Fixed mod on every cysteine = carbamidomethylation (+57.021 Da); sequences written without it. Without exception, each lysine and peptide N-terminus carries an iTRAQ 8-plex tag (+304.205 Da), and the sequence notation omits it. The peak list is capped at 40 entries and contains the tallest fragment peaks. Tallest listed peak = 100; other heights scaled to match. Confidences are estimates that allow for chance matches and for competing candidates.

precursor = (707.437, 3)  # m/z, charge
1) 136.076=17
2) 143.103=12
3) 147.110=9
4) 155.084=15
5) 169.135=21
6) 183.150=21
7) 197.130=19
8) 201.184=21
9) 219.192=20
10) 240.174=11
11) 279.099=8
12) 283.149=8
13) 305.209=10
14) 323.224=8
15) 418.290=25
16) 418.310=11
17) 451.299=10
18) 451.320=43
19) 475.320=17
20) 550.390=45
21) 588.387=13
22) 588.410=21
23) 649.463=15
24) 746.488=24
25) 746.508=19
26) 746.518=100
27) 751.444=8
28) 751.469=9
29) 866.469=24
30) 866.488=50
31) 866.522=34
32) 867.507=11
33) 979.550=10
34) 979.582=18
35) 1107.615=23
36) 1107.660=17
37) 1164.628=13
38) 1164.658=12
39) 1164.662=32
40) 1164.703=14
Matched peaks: 451.32 is y1 +K | 550.39 is y2 +V | 649.46 is y3 +V | 746.51 is y4 +P | 418.29 is b1 +L | 475.32 is b2 +G | 588.41 is b3 +L | 751.47 is b4 +Y | 866.49 is b5 +D | 979.58 is b6 +I | 1107.62 is b7 +Q | 1164.66 is b8 +G | 136.08 is immonium Y
Proposed peptides:
1. LGLYDIQGPIPVVK - 0.99
Monoisotopic mass: 2119.2866 Da; Bond coverage: 12 of 13; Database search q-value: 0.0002

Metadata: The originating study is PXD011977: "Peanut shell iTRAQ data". The sample was obtained from Arachis hypogaea. Recorded for this sample: run type: fraction series; material: shell; extract: high-pH reversed-phase peptide fraction; itraq channels: mixed treatment conditions. Digestion enzyme: trypsin. Mass spectrometer: TripleTOF 5600.